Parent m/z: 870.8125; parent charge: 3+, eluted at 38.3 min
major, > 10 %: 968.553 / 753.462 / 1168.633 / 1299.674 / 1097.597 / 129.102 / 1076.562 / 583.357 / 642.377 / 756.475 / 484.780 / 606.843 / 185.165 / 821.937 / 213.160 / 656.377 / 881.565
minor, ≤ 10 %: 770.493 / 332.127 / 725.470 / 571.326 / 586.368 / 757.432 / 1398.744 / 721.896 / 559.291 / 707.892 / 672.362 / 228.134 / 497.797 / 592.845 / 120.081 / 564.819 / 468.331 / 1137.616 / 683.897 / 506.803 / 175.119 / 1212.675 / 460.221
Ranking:
  VRVLDGIKMEAVMAEPDAVNALIR (prob. 99%)
Modifications: none
Monoisotopic mass: 2609.4033 Da
Mass error: +4.7 ppm
Matched intensity: 79%
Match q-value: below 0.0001
Organism: Akkermansia muciniphila
Residues the ladder does not order: V1-L4, G6-I7, P16-D17, A18-V19, N20-I23
Labelled peaks: 120.081 is b2-NH3 2+, 175.119 is y1, 185.165 is internal VL-CO, 213.160 is internal VL, 332.127 is internal MEA, 460.221 is internal KMEA, 468.331 is b4, 484.780 is y9 2+, 497.797 is b9-H2O 2+, 506.803 is b9 2+, 571.326 is b10 2+, 583.357 is b5, 586.368 is y5, 606.843 is b11 2+, 656.377 is b12 2+, 721.896 is b13 2+, 725.470 is a7, 753.462 is b7, 756.475 is y7, 821.937 is b15 2+, 881.565 is b8, 968.553 is y9, 1097.597 is y10, 1168.633 is y11, 1212.675 is b11, 1299.674 is y12, 1398.744 is y13

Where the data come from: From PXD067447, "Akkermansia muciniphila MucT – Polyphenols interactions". Sample source (organism): Akkermansia muciniphila ATCC BAA-835. The protease used was trypsin. The instrument in this experiment was Orbitrap Exploris 480; ions were fragmented by HCD.